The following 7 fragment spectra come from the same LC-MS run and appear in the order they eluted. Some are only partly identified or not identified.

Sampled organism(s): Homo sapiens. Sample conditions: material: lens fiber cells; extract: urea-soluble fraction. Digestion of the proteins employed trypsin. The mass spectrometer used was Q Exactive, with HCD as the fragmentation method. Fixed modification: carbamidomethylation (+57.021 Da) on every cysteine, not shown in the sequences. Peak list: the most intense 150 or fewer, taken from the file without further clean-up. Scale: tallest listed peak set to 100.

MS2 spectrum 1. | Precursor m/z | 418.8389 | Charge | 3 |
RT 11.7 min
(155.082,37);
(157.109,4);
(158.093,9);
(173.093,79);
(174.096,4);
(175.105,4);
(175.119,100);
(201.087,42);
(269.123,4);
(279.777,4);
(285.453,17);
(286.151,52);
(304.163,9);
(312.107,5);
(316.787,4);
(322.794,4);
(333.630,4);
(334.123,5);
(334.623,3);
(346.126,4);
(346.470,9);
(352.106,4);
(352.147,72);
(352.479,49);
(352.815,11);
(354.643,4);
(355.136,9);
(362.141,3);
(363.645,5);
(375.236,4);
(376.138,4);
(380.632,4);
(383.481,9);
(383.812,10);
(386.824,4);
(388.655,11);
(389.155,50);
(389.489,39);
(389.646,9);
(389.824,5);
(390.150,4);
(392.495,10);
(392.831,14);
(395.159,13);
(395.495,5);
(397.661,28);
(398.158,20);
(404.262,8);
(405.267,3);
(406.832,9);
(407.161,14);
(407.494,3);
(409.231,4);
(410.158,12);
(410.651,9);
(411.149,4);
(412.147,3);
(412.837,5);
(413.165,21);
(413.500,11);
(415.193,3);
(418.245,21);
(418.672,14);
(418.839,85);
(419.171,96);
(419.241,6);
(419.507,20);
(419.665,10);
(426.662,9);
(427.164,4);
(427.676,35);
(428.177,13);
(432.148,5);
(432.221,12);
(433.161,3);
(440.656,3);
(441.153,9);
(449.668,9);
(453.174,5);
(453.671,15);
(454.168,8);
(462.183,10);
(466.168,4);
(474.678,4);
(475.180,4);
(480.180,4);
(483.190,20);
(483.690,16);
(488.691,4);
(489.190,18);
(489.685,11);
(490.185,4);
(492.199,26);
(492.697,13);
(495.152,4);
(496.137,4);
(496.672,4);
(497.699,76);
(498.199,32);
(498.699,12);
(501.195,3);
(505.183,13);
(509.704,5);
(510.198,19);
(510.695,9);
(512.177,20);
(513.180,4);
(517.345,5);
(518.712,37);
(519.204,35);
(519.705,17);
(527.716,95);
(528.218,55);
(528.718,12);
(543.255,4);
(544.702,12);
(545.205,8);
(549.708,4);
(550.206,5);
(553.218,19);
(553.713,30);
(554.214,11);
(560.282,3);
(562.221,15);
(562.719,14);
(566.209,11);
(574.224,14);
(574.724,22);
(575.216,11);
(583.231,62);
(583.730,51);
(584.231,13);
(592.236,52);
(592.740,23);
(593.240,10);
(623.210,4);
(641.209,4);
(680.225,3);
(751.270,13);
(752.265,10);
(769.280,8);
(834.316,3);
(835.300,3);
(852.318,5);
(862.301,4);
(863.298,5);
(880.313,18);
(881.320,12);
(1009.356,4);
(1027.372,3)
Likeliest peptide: unknown
Precursor neutral mass: 1253.495 Da

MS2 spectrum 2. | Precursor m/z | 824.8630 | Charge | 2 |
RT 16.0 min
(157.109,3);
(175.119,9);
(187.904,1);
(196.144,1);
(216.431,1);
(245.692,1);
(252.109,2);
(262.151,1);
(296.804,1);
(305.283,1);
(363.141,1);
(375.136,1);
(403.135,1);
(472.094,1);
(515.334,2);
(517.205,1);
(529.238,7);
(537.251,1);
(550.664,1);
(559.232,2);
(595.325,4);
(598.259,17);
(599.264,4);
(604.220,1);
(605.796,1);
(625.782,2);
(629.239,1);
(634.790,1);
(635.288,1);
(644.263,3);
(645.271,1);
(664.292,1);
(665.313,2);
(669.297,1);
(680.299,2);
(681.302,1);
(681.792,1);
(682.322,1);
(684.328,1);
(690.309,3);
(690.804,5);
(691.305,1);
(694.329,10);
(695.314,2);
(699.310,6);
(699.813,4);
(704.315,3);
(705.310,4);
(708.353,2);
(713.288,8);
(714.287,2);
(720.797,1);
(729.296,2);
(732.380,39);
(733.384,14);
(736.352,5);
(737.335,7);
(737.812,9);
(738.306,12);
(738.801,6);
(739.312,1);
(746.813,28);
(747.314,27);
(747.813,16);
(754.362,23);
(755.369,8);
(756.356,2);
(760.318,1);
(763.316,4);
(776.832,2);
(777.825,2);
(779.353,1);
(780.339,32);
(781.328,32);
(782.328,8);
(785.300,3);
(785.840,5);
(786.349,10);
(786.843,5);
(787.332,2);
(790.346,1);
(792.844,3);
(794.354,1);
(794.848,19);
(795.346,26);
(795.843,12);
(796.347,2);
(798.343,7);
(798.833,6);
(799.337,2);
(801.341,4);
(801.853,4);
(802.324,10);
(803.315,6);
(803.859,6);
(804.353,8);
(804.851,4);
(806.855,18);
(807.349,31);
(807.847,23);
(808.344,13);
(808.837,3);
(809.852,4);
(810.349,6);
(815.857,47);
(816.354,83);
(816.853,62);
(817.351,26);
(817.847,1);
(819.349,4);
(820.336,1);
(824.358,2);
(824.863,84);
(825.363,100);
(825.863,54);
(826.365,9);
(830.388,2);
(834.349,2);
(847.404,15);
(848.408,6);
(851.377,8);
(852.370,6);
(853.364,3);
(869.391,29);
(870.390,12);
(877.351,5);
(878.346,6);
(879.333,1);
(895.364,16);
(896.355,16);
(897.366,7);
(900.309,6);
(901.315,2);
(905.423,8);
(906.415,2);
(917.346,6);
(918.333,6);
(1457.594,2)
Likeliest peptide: HNERQDDHGYISR + a sodium ion in place of a proton (+21.982 Da) (site open)
Confidence: 0.90
Precursor neutral mass: 1647.711 Da
Identified fragments:
157.11  y1-18
175.12  y1
252.11  b2
262.15  y2
363.14  b3-18
529.24  ERQD internal
537.25  b4
595.33  y5
625.78  y10-18^2+
629.24  b10-17^2+
634.79  y10^2+
635.29  y10^2+ 13C
665.31  b5
690.31  y11-18^2+
690.80  y11-17^2+
691.31  y11-17^2+ 13C
699.31  y11^2+
699.81  y11^2+ 13C
729.30  b12-17^2+
732.38  y6
733.38  y6 13C
737.81  b12^2+
763.32  b6-17
780.34  b6
815.86  parent-18^2+
816.35  parent-17^2+
816.85  parent-17^2+ 13C
817.35  parent-17^2+ 13C2
817.85  parent-17^2+ 13C3
824.86  parent^2+
825.36  parent^2+ 13C
825.86  parent^2+ 13C2
826.37  parent^2+ 13C3
851.38  y7-18
869.39  y7
870.39  y7 13C
917.35  b7
1457.59  b12-17

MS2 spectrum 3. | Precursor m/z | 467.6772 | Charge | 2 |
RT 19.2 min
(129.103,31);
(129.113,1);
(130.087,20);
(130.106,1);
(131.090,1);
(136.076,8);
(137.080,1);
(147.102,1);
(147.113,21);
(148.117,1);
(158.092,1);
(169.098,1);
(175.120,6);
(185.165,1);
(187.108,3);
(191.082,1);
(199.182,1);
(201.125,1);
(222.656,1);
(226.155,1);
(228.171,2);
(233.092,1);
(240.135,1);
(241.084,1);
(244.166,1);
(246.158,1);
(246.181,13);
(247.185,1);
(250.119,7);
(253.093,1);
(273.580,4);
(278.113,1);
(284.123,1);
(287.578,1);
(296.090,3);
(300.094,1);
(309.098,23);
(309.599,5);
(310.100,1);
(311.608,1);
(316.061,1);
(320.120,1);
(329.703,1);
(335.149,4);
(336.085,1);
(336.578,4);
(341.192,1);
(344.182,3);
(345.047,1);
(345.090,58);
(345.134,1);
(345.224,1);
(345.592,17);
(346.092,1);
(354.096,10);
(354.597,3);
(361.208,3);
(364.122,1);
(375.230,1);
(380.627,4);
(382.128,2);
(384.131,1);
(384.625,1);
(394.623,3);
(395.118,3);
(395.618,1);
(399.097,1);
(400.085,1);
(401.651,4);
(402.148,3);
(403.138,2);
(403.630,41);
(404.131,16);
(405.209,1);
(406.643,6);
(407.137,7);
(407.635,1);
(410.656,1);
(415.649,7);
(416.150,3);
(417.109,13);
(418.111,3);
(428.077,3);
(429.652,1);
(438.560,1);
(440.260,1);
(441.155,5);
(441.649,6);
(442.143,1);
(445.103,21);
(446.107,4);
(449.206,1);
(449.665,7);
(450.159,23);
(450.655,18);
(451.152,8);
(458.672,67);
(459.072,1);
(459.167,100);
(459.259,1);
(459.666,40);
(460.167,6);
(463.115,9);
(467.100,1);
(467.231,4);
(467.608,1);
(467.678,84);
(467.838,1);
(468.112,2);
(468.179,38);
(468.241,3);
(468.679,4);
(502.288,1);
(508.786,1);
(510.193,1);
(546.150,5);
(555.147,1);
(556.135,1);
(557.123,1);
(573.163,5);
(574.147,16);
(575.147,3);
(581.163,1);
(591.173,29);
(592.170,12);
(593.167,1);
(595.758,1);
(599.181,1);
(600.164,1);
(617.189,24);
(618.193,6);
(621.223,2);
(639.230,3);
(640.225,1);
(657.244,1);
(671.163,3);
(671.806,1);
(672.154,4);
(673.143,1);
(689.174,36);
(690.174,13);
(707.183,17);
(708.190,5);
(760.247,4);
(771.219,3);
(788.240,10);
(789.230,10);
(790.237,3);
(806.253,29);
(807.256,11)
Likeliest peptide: NYEEDVK plus a calcium ion in place of two protons (+37.947 Da), site not determined
Confidence: 0.90
Precursor neutral mass: 933.340 Da
Identified fragments:
129.10  y1-18
130.09  y1-17
130.11  y1-18 13C
131.09  y1-17 13C
136.08  immonium Y
137.08  immonium Y 13C
147.11  y1
148.12  y1 13C
228.17  y2-18
246.18  y2
247.19  y2 13C
250.12  a2
278.11  b2
320.12  y5-18^2+
344.18  y3-17
361.21  y3
401.65  y6-18^2+
410.66  y6^2+
417.11  a3
418.11  a3 13C
428.08  b3-17
445.10  b3
446.11  b3 13C
458.67  parent-18^2+
459.17  parent-17^2+
459.67  parent-17^2+ 13C
460.17  parent-17^2+ 13C2
467.68  parent^2+
468.18  parent^2+ 13C
468.68  parent^2+ 13C2
546.15  a4
556.14  b4-18
557.12  b4-17
574.15  b4
575.15  b4 13C
639.23  y5-18
657.24  y5
671.16  b5-18
689.17  b5
690.17  b5 13C
760.25  a6
771.22  b6-17
788.24  b6

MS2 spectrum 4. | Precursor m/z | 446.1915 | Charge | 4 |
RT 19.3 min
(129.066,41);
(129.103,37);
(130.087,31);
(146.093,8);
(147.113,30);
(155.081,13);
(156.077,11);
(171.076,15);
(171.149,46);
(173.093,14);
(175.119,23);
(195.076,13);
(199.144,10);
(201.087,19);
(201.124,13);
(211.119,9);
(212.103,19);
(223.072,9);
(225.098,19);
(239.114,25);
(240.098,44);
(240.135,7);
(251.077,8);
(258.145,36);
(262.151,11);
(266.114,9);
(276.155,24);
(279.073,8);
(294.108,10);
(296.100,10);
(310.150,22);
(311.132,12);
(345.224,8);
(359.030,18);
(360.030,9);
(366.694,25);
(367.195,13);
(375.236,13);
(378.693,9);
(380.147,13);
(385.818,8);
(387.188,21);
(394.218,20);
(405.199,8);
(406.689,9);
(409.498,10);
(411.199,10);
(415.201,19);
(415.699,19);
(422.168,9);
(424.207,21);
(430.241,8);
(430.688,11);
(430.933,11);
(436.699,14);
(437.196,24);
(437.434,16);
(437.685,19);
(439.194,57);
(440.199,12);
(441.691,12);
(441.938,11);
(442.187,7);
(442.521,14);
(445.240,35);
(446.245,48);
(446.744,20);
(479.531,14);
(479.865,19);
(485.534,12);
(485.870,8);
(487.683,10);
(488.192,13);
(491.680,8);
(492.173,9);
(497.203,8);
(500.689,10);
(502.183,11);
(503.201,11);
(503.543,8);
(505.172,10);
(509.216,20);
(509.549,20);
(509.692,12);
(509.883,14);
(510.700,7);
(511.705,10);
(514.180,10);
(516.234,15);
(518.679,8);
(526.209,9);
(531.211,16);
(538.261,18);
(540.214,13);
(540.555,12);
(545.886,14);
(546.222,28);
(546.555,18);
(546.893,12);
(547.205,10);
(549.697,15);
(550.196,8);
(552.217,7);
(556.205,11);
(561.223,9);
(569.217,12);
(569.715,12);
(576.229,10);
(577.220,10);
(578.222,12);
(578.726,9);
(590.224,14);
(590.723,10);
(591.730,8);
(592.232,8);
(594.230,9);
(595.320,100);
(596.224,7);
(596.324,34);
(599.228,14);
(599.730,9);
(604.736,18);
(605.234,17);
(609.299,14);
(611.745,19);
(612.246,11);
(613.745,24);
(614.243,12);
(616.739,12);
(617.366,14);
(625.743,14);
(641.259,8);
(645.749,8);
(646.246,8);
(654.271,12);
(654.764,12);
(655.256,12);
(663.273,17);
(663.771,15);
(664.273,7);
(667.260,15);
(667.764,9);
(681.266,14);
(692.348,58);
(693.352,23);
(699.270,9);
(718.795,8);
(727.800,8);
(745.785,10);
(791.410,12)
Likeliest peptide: QQAEVAHMSQTQEEK + a calcium ion in place of two protons (+37.947 Da) (site open)
Confidence: 0.90
Precursor neutral mass: 1780.737 Da
Identified fragments:
129.10  y1-18
130.09  y1-17
147.11  y1
239.11  b2-18
240.10  b2-17
258.15  y2-18
276.16  y2
310.15  b3-18
311.13  b3-17
385.82  y9^3+
409.50  y10^3+
439.19  b4-18
440.20  b4-18 13C
441.69  parent-18^4+
441.94  parent-17^4+
442.19  parent-17^4+ 13C
442.52  y11^3+
485.53  y12^3+
485.87  y12^3+ 13C
500.69  y8-18^2+
509.22  y13^3+
509.55  y13^3+ 13C
509.69  y8^2+
509.88  y13^3+ 13C2
538.26  b5-18
569.22  y9-18^2+
569.72  y9-17^2+
578.22  y9^2+
578.73  y9^2+ 13C
604.74  y10-18^2+
605.23  y10-18^2+ 13C
609.30  b6-18
613.75  y10^2+
614.24  y10^2+ 13C
654.27  y11-18^2+
654.76  y11-17^2+
663.27  y11^2+
663.77  y11^2+ 13C
664.27  y11^2+ 13C2
718.80  y12-18^2+
727.80  y12^2+

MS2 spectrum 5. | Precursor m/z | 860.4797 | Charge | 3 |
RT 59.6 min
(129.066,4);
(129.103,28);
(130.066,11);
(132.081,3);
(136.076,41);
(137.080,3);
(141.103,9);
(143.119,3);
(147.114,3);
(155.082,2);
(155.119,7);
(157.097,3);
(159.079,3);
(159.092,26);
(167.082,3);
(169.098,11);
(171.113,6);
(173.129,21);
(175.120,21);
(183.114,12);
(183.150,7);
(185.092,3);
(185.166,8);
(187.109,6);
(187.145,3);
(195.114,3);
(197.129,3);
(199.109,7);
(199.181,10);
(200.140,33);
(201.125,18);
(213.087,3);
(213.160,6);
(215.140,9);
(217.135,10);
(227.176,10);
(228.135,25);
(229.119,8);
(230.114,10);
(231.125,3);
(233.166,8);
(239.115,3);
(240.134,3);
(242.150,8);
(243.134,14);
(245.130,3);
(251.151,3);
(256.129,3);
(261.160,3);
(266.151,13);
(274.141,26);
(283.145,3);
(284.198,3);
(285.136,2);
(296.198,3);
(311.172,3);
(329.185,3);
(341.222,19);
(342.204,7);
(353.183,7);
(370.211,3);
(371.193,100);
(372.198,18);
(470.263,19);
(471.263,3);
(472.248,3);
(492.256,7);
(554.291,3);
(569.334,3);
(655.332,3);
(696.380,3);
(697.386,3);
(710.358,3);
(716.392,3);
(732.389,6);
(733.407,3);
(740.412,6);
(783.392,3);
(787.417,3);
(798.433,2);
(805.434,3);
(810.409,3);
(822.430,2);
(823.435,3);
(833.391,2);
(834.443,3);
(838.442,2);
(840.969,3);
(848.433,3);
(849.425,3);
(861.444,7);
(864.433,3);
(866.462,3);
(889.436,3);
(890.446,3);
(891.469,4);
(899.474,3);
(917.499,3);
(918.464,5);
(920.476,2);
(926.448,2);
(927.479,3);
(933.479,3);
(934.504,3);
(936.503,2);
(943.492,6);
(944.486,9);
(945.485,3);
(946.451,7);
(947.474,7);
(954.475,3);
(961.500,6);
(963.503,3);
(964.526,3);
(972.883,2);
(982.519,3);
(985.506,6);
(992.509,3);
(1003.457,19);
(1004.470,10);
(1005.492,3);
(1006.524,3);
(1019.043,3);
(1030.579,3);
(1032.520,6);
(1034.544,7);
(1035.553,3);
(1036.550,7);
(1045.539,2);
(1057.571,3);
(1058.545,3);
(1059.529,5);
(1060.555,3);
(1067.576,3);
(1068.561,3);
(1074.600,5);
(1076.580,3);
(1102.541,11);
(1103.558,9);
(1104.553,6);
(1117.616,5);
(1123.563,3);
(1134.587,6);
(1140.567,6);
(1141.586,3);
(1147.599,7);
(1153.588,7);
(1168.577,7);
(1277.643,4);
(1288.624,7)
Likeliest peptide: NLLEVQTYISILQQIIHTTPPAS
Confidence: 0.90
Modifications: none
Matched intensity: 36%
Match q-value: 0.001
Precursor neutral mass: 2578.417 Da
Identified fragments:
136.08  immonium Y
137.08  immonium Y 13C
159.08  y2-18
200.14  a2
228.14  b2
256.13  y3-18
266.15  PPA internal
274.14  y3
311.17  VQT-18 internal
329.19  VQT internal
341.22  b3
342.20  LEV internal
353.18  y4-18
370.21  LQQ internal
371.19  y4
372.20  y4 13C
470.26  b4
471.26  b4 13C
472.25  y5
569.33  b5
710.36  y7
798.43  b7
805.43  y8-18
823.44  y8
936.50  y9
943.49  b8-18
944.49  b8-17
945.49  b8-17 13C
961.50  b8
1057.57  b9-17
1074.60  b9

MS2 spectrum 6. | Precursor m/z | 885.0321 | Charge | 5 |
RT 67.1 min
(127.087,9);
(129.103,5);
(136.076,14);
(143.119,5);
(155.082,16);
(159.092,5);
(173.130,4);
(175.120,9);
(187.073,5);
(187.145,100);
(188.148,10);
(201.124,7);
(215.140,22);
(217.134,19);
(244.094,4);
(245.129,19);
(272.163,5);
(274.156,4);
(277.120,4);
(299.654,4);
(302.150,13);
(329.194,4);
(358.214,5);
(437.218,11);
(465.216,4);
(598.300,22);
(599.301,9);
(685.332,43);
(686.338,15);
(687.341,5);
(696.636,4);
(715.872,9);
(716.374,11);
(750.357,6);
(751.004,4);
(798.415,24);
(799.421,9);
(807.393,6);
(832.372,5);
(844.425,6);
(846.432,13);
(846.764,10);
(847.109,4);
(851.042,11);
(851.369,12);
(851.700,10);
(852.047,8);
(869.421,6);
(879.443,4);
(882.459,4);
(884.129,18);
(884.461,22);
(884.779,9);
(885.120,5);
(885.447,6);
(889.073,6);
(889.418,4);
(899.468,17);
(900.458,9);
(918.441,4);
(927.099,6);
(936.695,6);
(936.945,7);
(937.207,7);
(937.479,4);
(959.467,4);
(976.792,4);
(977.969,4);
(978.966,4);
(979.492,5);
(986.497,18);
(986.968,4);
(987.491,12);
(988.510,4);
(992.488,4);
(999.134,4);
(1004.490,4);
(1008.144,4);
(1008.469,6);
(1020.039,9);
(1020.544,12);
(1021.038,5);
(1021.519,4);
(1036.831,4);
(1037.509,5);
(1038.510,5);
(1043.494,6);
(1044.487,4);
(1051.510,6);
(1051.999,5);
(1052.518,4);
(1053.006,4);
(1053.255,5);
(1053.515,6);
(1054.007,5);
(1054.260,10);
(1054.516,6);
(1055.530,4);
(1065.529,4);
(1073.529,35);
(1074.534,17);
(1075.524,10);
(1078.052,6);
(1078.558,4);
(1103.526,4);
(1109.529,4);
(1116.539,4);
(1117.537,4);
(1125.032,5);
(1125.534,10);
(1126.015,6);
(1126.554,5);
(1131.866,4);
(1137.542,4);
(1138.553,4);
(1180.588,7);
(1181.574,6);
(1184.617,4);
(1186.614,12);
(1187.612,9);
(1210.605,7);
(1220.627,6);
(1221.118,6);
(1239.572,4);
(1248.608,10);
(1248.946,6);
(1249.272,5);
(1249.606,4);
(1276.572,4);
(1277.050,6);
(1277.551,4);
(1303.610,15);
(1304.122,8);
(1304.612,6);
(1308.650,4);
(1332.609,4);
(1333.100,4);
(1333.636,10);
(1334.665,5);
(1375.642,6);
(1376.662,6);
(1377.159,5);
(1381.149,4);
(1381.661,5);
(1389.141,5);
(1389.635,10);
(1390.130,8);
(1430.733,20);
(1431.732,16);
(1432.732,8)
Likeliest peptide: TLGPFYPSRLFDQFFGEGLFEYDLLPFLSSTISPYYR and a potassium ion in place of a proton (+37.956 Da), position not fixed by the fragments
Confidence: 0.40
Precursor neutral mass: 4420.124 Da
Identified fragments:
127.09  GP-28 internal
136.08  immonium Y
155.08  GP internal
173.13  LS-28 internal
175.12  y1
187.07  GE internal
187.15  a2
188.15  a2 13C
201.12  LS internal
215.14  b2
217.13  PF-28 internal
244.09  DQ internal
245.13  PF internal
272.16  b3
277.12  FE internal
299.65  y4^2+
302.15  GPF internal
358.21  LPF internal
465.22  GPFY internal
598.30  y4
599.30  y4 13C
685.33  y5
686.34  y5 13C
687.34  y5 13C2
715.87  y12^2+
716.37  PSRLFD internal
798.42  y6
799.42  y6 13C
899.47  y7
937.48  b16^2+
977.97  y16-18^2+
986.50  y8
986.97  y16^2+
1051.51  y17^2+
1073.53  y9
1074.53  y9 13C
1125.03  y18^2+
1125.53  y18^2+ 13C
1181.57  y19^2+
1186.61  y10
1187.61  y10 13C
1376.66  y23^2+
1377.16  y23^2+ 13C
1430.73  y12
1431.73  y12 13C
1432.73  y12 13C2

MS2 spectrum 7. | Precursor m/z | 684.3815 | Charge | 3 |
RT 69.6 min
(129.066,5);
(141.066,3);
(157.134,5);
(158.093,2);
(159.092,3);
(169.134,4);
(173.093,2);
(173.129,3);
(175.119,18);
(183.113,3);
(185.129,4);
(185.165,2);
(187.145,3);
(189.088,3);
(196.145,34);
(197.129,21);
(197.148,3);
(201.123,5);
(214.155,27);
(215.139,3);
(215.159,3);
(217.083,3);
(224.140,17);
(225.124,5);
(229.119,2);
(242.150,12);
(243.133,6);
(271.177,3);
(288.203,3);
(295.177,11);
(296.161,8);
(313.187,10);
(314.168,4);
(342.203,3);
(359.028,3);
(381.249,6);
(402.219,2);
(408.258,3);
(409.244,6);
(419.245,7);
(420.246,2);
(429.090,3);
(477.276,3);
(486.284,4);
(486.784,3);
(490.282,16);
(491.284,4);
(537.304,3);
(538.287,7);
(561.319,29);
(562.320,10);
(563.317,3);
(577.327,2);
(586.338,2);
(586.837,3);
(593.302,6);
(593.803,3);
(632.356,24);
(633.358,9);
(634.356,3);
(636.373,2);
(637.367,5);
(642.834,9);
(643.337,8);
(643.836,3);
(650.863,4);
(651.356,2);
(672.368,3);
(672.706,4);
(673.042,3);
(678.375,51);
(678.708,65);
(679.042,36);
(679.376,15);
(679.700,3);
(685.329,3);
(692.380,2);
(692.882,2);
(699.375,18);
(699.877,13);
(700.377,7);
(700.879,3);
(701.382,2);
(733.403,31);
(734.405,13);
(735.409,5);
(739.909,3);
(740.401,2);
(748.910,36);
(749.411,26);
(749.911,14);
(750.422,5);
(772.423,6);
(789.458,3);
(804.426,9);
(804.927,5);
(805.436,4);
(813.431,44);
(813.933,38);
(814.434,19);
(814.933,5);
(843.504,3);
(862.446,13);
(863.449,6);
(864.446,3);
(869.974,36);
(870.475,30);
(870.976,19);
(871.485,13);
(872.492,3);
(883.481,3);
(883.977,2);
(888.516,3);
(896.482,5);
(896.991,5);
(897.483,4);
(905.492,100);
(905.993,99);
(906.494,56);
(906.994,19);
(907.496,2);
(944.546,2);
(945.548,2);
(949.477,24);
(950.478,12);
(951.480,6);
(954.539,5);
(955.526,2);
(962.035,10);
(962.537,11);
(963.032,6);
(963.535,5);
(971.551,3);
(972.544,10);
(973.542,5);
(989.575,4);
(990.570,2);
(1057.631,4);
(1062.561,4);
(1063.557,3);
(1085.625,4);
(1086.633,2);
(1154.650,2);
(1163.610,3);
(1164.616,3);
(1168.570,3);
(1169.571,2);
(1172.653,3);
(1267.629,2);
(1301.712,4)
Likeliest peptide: no confident match
Precursor neutral mass: 2050.123 Da